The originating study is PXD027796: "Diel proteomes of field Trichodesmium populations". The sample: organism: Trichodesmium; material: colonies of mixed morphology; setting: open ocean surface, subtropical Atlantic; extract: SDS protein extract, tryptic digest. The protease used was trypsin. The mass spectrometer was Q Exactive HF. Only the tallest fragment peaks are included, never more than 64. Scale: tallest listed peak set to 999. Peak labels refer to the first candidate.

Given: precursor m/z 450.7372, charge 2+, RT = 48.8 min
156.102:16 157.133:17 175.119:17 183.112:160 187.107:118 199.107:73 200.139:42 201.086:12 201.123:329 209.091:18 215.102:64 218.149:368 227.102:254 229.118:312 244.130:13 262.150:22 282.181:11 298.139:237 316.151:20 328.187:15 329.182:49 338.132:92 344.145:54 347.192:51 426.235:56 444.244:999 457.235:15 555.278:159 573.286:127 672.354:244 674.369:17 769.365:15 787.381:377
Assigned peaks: none
Best match: no reliable match
Precursor neutral mass: 899.460 Da